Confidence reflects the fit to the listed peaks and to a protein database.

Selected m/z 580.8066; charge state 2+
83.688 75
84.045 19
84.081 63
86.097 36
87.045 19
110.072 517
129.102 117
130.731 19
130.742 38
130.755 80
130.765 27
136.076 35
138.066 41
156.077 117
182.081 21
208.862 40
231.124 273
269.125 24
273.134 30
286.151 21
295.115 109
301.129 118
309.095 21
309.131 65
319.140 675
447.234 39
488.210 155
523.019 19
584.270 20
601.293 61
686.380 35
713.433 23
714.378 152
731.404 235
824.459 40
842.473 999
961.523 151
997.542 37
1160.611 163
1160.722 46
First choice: ERSDLIKHY
Confidence in the match: 99%
Next best: none
Elemental formula: C51H81N15O16; Theoretical neutral mass: 1159.5986 Da; Matched intensity: 70%; Bonds covered: 6 of 8; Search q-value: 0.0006; Measured neutral mass: 1159.599 Da; Stretches of unproven order: E1-R2, S3-D4
Ions assigned: y1+ 182.081, y2+ 319.140, y3+ 447.234, b2+ 286.151, b4+ 488.210, b5+ 601.293, b6+ 714.378, b7+ 842.473, y2-H2O+ 301.129, b2-NH3+ 269.125, b5-NH3+ 584.270, b7-H2O+ 824.459, b8-H2O+ 961.523, a6+ 686.380, precursor+ 1160.611, imm E-H2O 84.045, imm K-NH3 84.081, imm L/I 86.097, imm H 110.072, imm Y 136.076

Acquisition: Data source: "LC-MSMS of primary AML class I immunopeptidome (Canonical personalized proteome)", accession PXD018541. The material is from Homo sapiens. Sample details: material: leukemic blasts; clinical group: acute myeloid leukemia; extract: MHC class I peptides. Data were acquired on peptides that had not been treated with a protease. Instrument = Q Exactive HF.